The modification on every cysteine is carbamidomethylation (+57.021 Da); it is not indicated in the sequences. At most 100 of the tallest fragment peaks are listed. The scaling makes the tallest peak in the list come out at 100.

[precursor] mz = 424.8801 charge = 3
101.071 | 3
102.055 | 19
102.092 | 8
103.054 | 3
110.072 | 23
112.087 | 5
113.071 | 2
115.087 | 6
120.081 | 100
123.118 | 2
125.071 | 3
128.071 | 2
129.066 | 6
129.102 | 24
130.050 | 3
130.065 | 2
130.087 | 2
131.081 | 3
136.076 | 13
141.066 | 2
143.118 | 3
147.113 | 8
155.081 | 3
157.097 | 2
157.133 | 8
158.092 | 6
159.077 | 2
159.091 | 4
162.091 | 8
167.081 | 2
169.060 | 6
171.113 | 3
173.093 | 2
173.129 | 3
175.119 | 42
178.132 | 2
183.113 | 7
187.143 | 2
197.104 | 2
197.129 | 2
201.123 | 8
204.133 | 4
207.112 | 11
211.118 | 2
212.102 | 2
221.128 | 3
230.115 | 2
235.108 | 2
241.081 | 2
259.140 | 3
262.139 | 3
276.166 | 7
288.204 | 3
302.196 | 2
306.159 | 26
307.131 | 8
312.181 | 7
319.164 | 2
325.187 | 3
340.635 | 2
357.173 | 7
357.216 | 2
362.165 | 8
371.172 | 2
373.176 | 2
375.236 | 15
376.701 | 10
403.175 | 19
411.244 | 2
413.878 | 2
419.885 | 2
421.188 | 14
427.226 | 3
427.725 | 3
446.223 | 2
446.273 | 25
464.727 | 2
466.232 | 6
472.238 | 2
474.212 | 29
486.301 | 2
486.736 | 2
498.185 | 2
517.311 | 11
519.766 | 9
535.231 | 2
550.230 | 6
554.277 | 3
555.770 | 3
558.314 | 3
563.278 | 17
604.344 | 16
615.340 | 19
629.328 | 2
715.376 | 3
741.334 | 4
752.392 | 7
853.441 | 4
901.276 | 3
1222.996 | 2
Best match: FSGQTHGFVHR - confident, 99%
Modified residues: none
Formula: C57H81N19O15
Mass error: +2.0 ppm
Backbone bonds with an ion: 9 of 10
From protein: Carboxymethylenebutenolidase homolog (CMBL, Q96DG6)
Residues: 207-217
Taxon: Homo sapiens
Order taken from the database: G3-Q4
Identified fragments: 175.119 [y1], 312.181 [y2], 411.244 [y3], 558.314 [y4], 615.340 [y5], 752.392 [y6], 376.701 [y6²⁺], 853.441 [y7], 427.226 [y7²⁺], 519.766 [y9²⁺], 563.278 [y10²⁺], 235.108 [b2], 158.092 [y1-NH3], 554.277 [y10-H2O²⁺], 207.112 [a2], 101.071 [immonium Q], 110.072 [immonium H], 112.087 [immonium R-NH3], 120.081 [immonium F]

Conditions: The material is from Homo sapiens. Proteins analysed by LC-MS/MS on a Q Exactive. Recorded for this sample: method: Q Exactive, LC-MS/MS. The fragments were produced by HCD.